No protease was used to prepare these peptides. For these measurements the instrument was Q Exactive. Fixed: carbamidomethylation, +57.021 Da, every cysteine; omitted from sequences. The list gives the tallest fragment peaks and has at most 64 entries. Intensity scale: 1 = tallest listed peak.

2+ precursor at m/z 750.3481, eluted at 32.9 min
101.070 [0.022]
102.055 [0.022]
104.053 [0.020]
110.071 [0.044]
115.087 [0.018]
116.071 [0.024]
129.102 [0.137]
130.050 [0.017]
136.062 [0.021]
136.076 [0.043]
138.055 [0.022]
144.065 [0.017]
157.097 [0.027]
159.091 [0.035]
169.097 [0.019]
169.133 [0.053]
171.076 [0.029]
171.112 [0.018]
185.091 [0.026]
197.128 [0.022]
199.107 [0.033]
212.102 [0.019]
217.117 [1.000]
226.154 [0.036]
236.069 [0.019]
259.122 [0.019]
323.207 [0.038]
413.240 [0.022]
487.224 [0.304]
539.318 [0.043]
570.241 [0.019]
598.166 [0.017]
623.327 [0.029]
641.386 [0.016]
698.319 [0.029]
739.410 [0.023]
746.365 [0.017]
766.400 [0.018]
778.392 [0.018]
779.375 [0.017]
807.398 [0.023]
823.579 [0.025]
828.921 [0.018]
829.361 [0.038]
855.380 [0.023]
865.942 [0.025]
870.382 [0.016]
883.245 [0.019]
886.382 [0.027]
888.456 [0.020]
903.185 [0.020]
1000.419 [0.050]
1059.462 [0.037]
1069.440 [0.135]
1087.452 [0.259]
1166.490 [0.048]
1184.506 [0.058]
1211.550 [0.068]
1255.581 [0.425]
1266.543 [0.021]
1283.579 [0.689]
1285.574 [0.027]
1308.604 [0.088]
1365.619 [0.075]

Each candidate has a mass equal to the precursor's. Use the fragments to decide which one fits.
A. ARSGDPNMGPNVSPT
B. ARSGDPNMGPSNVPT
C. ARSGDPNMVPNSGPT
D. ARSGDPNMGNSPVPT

Answer: D
Matching b and y ions: 6 for A, 7 for B, 5 for C and 10 for D.

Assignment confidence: confident
Peaks accounted for: 102.055 -> y1-H2O+; 104.053 -> M immonium; 157.097 -> internal SP-CO; 169.133 -> internal PV-CO; 185.091 -> internal SP; 197.128 -> internal PV; 199.107 -> y2-H2O+; 212.102 -> internal PN; 217.117 -> y2+; 413.240 -> y4+; 487.224 -> b5+; 698.319 -> b7+; 829.361 -> b8+; 886.382 -> b9+; 1000.419 -> b10+; 1059.462 -> a11+; 1069.440 -> b11-H2O+; 1087.452 -> b11+; 1166.490 -> b12-H2O+; 1184.506 -> b12+; 1255.581 -> a13+; 1266.543 -> b13-NH3+; 1283.579 -> b13+